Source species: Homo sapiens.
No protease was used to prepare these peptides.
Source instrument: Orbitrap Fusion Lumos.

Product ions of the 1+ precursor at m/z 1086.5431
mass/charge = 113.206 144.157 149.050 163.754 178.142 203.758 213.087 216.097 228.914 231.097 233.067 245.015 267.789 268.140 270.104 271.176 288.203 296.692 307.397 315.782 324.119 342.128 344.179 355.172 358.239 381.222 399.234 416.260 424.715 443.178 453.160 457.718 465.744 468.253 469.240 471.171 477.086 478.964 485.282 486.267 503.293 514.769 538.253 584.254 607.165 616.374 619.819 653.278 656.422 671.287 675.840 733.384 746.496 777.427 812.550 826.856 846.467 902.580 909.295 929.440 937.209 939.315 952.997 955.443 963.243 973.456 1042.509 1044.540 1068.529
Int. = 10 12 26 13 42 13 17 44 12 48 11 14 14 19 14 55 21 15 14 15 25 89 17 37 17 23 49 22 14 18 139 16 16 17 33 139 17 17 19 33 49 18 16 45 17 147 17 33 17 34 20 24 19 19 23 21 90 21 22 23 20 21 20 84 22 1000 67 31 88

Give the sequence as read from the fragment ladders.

Taking the precursor at m/z 1086.5431 with its charge of 1+, we get a neutral mass of 1085.536 Da.

y series, read from the C-terminus, starting from water plus a proton (19.018):
y2 288.203: +269.185 = tentatively L/I + R, order unknown
y3 416.260: +128.057 = Q
y4 503.293: +87.033 = S
y5 616.374: +113.081 = L/I
y7 846.467: +230.093 = tentatively E + T, or M + V, order unknown
Final y -> MH+: 240.08 = tentatively C + H, order unknown

b series, reading in from the N-terminus, initial value a proton (1.007):
b 342.128: +341.121 = an unassigned stretch
b 471.171: +129.043 = E
b 584.254: +113.083 = L/I
b 671.287: +87.033 = S
b 955.443: +284.156 = tentatively Q + R, order unknown
MH+ - H2O - last b ion: 113.09 = L/I

b 342.128 plus y 846.467 differs from the neutral mass plus two protons by 101.04 = T
b 955.443 plus y 288.203 differs from the neutral mass plus two protons by 156.10 = R

The steps fix <240.08>TELSQRL, where a mass stands for residues that they leave open. Any L could be I.

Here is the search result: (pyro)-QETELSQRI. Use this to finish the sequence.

240.08: (pyro)-QE, 240.075 by calculation
Calculated mass 1085.535 Da; observed 1085.536 Da.

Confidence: 99%
Matched peaks: {"a2": 213.087, "y2": 288.203, "b3": 342.128, "int(TEL)": 344.179, "y3": 416.260, "a4": 443.178, "b4-H2O": 453.160, "b4": 471.171, "y4-H2O": 485.282, "y4-NH3": 486.267, "y4": 503.293, "b5": 584.254, "y5": 616.374, "b6-H2O": 653.278, "b6": 671.287, "y7": 846.467, "b8": 955.443, "precursor-H2O": 1068.529}